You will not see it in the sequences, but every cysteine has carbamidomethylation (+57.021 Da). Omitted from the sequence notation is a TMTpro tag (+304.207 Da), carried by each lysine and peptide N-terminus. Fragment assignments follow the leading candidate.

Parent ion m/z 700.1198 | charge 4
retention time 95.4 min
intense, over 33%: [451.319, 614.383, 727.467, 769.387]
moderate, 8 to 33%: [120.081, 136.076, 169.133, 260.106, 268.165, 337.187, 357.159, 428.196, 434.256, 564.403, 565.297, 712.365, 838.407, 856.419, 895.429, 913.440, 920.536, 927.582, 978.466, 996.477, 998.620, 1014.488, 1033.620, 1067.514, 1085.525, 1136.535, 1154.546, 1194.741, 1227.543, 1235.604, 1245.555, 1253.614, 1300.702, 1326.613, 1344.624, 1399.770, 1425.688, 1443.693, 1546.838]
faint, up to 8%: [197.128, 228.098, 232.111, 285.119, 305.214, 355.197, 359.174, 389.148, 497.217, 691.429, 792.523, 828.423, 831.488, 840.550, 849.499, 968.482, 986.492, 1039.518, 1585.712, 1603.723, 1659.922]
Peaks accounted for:
- 451.319: y1
- 614.383: y2
- 727.467: y3
- 840.550: y4
- 927.582: y5
- 998.620: y6
- 1194.741: y8
- 434.256: b1
- 565.297: b2
- 712.365: b3
- 769.387: b4
- 856.419: b5
- 913.440: b6
- 1014.488: b7
- 1085.525: b8
- 1245.555: b9
- 1344.624: b10
- 1443.693: b11
- 1603.723: b12
- 838.407: b5-H2O
- 895.429: b6-H2O
- 996.477: b7-H2O
- 1067.514: b8-H2O
- 1227.543: b9-H2O
- 1326.613: b10-H2O
- 1425.688: b11-H2O
- 1585.712: b12-H2O
- 828.423: a5
- 986.492: a7
- 169.133: internal PV-CO
- 197.128: internal PV
- 232.111: internal CV-CO
- 260.106: internal CV
- 268.165: internal PVA
- 355.197: internal PVAS
- 357.159: internal VCP
- 359.174: internal CVV
- 428.196: internal CPVA
- 120.081: Imm-F
- 136.076: Imm-Y
- 305.214: intact tag
Possible sequences:
* EMFGSGTACVVCPVASILYK | 99%
Chemical formula: C112[13C]14H203N25[15N]4O35S3 | Calculated mass: 2796.4510 Da | Backbone bonds with an ion: 18 of 19 | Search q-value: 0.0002 | Stretches of unproven order: P13-V14

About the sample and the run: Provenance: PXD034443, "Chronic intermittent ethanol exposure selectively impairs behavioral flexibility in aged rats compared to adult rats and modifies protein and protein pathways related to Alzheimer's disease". The sample derives from Rattus norvegicus. Digestion protease: trypsin. MS instrument: Q Exactive HF.